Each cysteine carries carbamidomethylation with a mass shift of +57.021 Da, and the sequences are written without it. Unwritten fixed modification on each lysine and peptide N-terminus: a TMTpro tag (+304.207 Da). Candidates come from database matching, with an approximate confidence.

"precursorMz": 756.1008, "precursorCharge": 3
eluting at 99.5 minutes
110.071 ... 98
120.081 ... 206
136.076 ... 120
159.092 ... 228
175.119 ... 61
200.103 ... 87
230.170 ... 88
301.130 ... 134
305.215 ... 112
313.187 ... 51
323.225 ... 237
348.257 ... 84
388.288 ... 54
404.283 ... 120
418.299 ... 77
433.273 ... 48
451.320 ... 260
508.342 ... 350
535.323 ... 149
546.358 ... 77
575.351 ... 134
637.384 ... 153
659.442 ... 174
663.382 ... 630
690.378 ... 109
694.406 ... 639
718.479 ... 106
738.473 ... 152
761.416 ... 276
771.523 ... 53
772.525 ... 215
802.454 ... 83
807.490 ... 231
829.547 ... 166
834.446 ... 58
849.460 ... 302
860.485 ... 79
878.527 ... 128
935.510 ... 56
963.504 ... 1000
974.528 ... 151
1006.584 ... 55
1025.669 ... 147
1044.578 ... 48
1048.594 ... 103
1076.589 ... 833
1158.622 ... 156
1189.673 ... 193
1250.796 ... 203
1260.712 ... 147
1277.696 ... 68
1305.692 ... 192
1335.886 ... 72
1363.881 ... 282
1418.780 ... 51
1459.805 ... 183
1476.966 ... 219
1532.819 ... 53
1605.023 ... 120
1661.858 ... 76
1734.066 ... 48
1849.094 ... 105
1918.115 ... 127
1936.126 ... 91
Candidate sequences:
#1 VMQWNILAQALGEGK 99%
Modified residues: only the fixed ones | Calculated mass: 2265.2801 Da | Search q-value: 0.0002 | From protein: Nocturnin (Noct, Q9ET55) | Observed mass: 2265.281 Da | Order not shown by the fragments: none
Annotation: {"159.092": "imm(W)", "200.103": "int(AQ)", "301.130": "int(WN)", "305.215": "tag ion", "313.187": "int(LAQ)", "404.283": "b1", "451.320": "y1", "508.342": "y2", "535.323": "b2", "637.384": "y3", "663.382": "b3", "694.406": "y4", "802.454": "y12(2+)", "807.490": "y5", "849.460": "b4", "878.527": "y6", "935.510": "a5", "963.504": "b5", "1006.584": "y7", "1048.594": "a6", "1076.589": "b6", "1189.673": "b7", "1260.712": "b8", "1459.805": "b10"}

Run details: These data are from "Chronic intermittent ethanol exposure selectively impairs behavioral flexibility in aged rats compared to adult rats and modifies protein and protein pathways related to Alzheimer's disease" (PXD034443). The sample was prepared from Rattus norvegicus. Sample details: material: hippocampus; time: young adult (8 weeks old at start); tmt mix: ethanol gavage and water gavage rats; fraction: 22. Proteins were proteolysed with trypsin. MS/MS acquired on Q Exactive HF.